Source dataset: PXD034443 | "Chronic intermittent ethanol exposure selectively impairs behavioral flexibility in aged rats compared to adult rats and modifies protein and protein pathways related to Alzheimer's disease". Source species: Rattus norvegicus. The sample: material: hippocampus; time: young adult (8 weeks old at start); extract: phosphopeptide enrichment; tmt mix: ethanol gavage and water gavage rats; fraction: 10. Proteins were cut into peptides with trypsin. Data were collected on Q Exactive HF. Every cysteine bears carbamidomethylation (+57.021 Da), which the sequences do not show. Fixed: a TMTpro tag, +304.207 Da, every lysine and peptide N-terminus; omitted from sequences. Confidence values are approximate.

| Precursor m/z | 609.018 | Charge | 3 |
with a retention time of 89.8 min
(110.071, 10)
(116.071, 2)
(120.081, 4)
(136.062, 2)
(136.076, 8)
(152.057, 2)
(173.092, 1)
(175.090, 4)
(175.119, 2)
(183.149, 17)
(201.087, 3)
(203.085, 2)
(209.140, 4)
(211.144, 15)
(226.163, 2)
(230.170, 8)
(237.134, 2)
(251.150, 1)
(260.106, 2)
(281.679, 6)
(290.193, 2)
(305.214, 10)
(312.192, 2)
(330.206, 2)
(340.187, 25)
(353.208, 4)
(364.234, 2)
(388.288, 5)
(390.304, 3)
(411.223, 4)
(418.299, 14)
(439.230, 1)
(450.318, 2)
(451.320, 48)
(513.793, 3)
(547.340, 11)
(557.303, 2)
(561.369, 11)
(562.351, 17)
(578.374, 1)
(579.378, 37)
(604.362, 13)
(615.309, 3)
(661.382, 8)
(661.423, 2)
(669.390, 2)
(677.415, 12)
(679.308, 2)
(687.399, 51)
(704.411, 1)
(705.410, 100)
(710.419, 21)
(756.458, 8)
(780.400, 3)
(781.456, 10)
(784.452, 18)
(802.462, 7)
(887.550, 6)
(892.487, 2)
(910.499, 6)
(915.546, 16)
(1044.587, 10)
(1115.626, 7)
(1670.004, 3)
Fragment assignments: b4 at 705.41, b4-H2O at 687.40, y1 at 451.32, y2 at 579.38, PLE internal at 340.19, y3 at 710.42, b5-H2O at 784.45, y2-NH3 at 562.35, PL-CO internal at 183.15, b6 at 915.55, PL internal at 211.14, b1 at 418.30, b3 at 604.36, a4 at 677.42, y2-H2O at 561.37, b2 at 547.34, y4 at 781.46, b7 at 1044.59, whole tag at 305.21, b8 at 1115.63, b5 at 802.46, y5 at 910.50, a6 at 887.55, y2-NH3²⁺ at 281.68, PLEA internal at 411.22, AM-CO internal at 175.09, EA internal at 201.09, a1 at 390.30, AM internal at 203.09, MQ internal at 260.11, y1²⁺ at 226.16, TPL internal at 312.19, y2²⁺ at 290.19, y5-H2O at 892.49, EA-CO internal at 173.09
Candidates:
1. IEGTPLEAMQK [firm, 99%]
Intensity explained: 84% | Bonds covered: 10 of 10 | Precursor neutral mass: 1824.032 Da | Residues the ladder does not order: none